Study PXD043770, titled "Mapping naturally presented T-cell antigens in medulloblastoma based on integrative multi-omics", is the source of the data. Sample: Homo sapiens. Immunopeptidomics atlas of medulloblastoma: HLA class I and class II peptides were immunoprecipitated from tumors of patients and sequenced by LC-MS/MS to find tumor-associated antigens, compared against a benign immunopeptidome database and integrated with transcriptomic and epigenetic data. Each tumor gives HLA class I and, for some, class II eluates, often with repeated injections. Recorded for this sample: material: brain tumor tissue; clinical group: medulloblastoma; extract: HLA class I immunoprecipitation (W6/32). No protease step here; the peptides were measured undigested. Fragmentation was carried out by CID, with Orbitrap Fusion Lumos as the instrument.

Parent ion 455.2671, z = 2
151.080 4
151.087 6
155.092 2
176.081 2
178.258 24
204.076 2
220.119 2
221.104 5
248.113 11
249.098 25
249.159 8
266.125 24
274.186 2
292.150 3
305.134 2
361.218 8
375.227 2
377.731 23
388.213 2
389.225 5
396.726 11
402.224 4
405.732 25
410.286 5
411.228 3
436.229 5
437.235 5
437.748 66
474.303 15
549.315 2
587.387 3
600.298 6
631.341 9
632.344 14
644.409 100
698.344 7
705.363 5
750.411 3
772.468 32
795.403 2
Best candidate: HQGILSRV
Probability: 99%
PTMs: none
Theoretical neutral mass: 908.5192 Da
Error: +0.5 ppm
Share of listed intensity explained: 55%
Measured neutral mass: 908.520 Da
Order not shown by the fragments: none
Matched peaks:
b2-H2O 248.113
b2-NH3 249.098
b2 266.125
y2 274.186
b3-H2O 305.134
y3 361.218
y7-H2O^2+ 377.731
b7-NH3^2+ 388.213
b7^2+ 396.726
b4 436.229
y4 474.303
b5 549.315
y5 587.387
y6 644.409
y7 772.468